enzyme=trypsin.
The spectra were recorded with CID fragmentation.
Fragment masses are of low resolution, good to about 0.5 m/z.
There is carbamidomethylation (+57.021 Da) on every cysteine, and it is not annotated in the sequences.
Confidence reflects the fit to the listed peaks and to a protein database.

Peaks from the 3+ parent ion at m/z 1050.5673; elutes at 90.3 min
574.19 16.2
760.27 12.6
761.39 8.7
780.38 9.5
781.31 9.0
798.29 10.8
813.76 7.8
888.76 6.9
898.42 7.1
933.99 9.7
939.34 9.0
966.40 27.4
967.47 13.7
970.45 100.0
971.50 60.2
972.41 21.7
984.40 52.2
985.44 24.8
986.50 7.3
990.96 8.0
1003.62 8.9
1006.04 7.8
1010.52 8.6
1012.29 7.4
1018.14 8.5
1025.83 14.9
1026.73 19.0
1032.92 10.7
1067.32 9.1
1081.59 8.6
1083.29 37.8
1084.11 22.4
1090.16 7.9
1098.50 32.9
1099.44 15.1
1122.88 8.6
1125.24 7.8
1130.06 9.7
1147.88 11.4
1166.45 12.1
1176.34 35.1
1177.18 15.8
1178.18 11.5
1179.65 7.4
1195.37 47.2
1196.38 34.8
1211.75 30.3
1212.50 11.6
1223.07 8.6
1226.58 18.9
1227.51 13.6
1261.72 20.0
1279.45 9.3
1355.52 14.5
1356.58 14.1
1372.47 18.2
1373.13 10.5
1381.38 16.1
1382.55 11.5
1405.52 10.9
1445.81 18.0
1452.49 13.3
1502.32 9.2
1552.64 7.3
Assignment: LNSLTVVAGEPAELQASIEGAQPISVQWLK picked at isotope +1
Conf.: tentative
Competing matches: LNSLTVVAGEPAELQ[+0.9840]ASIEGAQPISVQWLK - speculative; LN[+0.9840]SLTVVAGEPAELQASIEGAQPISVQWLK - speculative
Observed mass: 3148.680 Da (M+1 peak)
Identified fragments for the leading candidate: [(574.19, "y4"), (760.27, "y6"), (970.45, "y8"), (1098.50, "y9"), (1226.58, "y11"), (1355.52, "y12"), (813.76, "y15²⁺"), (1083.29, "y20²⁺"), (1176.34, "y22²⁺"), (1211.75, "y23²⁺"), (798.29, "b8"), (984.40, "b10"), (1090.16, "b22²⁺"), (1195.37, "b24²⁺"), (780.38, "b8-H2O"), (966.40, "b10-H2O"), (967.47, "b10-H2O 13C"), (971.50, "y8 13C"), (985.44, "b10 13C"), (1099.44, "y9 13C"), (1227.51, "y11 13C"), (1356.58, "y12 13C")]